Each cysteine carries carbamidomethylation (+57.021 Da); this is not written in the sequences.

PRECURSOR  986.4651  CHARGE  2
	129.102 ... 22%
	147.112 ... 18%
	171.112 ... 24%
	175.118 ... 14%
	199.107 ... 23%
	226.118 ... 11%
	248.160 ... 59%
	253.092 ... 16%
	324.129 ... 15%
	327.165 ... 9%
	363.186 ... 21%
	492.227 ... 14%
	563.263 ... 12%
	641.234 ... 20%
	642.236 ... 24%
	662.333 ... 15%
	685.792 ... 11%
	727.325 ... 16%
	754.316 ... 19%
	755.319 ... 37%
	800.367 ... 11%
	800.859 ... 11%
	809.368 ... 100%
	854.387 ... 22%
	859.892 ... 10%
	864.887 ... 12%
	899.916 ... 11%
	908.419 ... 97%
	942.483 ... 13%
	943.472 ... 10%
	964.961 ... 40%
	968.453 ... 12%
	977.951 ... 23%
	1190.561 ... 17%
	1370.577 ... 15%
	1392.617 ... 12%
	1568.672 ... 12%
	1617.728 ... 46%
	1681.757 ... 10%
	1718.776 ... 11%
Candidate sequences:
- [Carbamyl]-IPTPQSDQREDVAEDTK [almost certain, 99%]
Intensity explained: 63%
Cleavages seen: 11 of 16
From protein: GEM-interacting protein (GMIP, Q9P107)
Residues: 825-841
Precursor neutral mass: 1970.916 Da
Residues whose order the peaks leave open: P4-Q5, S6-D7, Q8-D11
Identified fragments: y1 = 147.112 | y2 = 248.160 | y3 = 363.186 | y4 = 492.227 | y5 = 563.263 | y6 = 662.333 | y10 = 1190.561 | y12 = 1392.617 | y14 = 1617.728 | y14 2+ = 809.368 | y15 = 1718.776 | y15 2+ = 859.892 | y16 2+ = 908.419 | y14-H2O 2+ = 800.367 | y14-NH3 2+ = 800.859 | a1 = 129.102 | prec-NH3 2+ = 977.951 | internal VA = 171.112 | internal PT = 199.107 | internal PQ = 226.118 | internal TPQ = 327.165

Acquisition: The sample derives from Homo sapiens. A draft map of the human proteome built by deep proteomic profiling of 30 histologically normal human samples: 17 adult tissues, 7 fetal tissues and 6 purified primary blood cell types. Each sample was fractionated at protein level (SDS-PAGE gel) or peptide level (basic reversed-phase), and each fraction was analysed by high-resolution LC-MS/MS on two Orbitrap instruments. The sample: clinical group: histologically normal; time: adult; material: monocytes; extract: basic reversed-phase peptide fractionation; method: basic reversed-phase fractionation, LTQ Orbitrap Elite; fraction: 13. Which fragmentation method? HCD.